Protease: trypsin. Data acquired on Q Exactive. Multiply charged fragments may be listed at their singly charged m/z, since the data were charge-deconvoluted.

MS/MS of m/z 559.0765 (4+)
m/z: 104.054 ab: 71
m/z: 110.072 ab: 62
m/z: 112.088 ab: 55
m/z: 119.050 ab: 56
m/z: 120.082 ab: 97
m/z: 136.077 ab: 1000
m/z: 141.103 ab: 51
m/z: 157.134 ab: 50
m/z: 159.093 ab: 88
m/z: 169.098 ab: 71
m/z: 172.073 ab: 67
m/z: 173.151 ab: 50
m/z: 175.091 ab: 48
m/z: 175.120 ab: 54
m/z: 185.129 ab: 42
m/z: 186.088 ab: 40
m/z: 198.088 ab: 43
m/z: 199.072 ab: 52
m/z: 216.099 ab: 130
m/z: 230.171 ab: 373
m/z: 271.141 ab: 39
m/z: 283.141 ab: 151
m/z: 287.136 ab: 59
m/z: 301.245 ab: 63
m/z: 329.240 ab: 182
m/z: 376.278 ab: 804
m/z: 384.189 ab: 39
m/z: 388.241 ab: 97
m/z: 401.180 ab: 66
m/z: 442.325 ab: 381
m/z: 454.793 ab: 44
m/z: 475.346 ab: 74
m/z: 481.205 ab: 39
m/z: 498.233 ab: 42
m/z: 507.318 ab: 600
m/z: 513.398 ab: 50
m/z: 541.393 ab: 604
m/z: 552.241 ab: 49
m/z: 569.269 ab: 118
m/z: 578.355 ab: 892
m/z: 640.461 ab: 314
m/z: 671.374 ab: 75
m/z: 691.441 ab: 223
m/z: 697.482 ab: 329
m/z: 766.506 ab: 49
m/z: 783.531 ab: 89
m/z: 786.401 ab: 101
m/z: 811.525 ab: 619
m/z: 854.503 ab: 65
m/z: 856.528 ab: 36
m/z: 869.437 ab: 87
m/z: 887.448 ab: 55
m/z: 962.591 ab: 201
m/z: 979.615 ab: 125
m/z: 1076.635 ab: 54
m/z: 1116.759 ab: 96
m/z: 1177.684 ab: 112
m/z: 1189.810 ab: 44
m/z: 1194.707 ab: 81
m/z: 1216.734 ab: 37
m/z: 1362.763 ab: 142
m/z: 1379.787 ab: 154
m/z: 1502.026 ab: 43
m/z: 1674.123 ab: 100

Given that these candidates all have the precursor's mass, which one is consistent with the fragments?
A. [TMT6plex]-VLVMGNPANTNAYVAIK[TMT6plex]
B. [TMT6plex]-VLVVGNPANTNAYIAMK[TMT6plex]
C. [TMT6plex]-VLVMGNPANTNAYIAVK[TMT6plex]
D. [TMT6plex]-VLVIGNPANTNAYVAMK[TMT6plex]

Candidate B. How many b and y ions match? 4 for A, 14 for B, 5 for C and 6 for D.

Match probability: 0.99
Matched peaks:
104.054	immonium M
136.077	immonium Y
141.103	int. PA-CO
157.134	int. IA-CO
169.098	int. PA
172.073	int. GN
185.129	int. IA
186.088	int. AN
198.088	int. NT-H2O
216.099	int. NT
230.171	tag ion
271.141	int. VGN
283.141	int. NPA
287.136	int. ANT
301.245	a1
329.240	b1
376.278	y1
384.189	int. PANT
401.180	int. ANTN
442.325	b2
498.233	int. PANTN
507.318	y2
513.398	a3
541.393	b3
569.269	int. PANTNA
578.355	y3
640.461	b4
691.441	y4
697.482	b5
783.531	a6
811.525	b6
854.503	y5
962.591	b8-NH3
979.615	b8
1076.635	b9-NH3
1177.684	b10-NH3
1194.707	b10
1362.763	b12-NH3
1379.787	b12